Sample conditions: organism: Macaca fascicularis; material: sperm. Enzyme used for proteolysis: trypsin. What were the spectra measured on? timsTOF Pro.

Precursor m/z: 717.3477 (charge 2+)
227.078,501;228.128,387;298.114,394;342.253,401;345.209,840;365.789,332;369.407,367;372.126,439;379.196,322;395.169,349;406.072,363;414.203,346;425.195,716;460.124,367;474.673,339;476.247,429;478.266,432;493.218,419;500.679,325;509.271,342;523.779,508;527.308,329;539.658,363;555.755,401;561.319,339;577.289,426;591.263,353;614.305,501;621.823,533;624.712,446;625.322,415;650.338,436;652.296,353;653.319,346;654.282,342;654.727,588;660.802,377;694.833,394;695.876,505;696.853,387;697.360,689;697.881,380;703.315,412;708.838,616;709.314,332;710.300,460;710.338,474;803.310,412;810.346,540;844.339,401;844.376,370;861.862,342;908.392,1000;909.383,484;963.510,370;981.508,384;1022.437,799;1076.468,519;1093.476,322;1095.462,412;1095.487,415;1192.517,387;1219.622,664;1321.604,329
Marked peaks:
* 345.209 = y3
* 476.247 = y4
* 908.392 = y8
* 1022.437 = y9
* 1093.476 = y10
* 660.802 = y12++
* 509.271 = b5-NH3
Best hit: LNLANSETDMPTK (99%)
Modified residues: none
Molecular formula: C59H100N16O23S
Share of listed intensity explained: 15%
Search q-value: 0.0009
Observed mass: 1432.681 Da
Residues whose order the peaks leave open: N2-L3, S6-D9, P11-K13